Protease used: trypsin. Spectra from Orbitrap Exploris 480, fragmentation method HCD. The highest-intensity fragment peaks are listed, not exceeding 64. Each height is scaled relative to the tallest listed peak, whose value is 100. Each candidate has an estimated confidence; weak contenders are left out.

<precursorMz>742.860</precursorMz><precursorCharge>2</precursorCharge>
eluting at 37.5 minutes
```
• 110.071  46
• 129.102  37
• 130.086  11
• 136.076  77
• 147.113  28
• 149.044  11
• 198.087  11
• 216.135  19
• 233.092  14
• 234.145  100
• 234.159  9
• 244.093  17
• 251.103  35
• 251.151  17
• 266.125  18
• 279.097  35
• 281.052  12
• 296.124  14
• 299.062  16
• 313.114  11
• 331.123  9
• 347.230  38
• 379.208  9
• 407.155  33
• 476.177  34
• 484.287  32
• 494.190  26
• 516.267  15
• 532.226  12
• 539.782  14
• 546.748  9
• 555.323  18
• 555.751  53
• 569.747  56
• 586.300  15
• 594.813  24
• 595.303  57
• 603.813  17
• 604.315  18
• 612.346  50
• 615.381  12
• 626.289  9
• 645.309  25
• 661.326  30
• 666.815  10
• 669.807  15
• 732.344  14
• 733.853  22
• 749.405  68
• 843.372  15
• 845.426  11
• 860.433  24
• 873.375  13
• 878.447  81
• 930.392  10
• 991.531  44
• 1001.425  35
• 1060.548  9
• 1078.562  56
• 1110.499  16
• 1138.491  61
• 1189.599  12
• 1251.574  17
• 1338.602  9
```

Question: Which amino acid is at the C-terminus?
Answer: The residue is lysine (K).

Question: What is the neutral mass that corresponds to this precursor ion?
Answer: 1483.705 Da [(m/z − 1.00728) × 2].

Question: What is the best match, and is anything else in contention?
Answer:
1. YDQSIEHGAHISK - near certain, 99%

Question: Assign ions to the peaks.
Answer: 110.071: imm. H, 129.102: y1-H2O, 130.086: y1-NH3, 136.076: imm. Y, 147.113: y1, 216.135: y2-H2O, 234.145: y2, 244.093: int(DQ), 251.103: a2, 251.151: int(HI), 266.125: int(HGA), 279.097: b2, 313.114: int(DQS-H2O), 331.123: int(DQS), 347.230: y3, 379.208: int(GAHI), 407.155: b3, 476.177: b4-H2O, 484.287: y4, 494.190: b4, 539.782: y10^2, 555.323: y5, 569.747: b10^2, 594.813: y11-H2O^2, 595.303: y11-NH3^2, 603.813: y11^2, 604.315: y11^2 iso1, 612.346: y6, 626.289: b11^2, 661.326: y12^2, 669.807: b12^2, 733.853: p-H2O^2, 749.405: y7, 860.433: y8-H2O, 873.375: b7, 878.447: y8, 930.392: b8, 991.531: y9, 1001.425: b9, 1060.548: y10-H2O, 1078.562: y10, 1110.499: a10, 1138.491: b10, 1189.599: y11-NH3, 1251.574: b11, 1338.602: b12

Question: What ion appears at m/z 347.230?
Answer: Identity of m/z 347.230: y3 - the last 3 residues (ISK), charge 1+.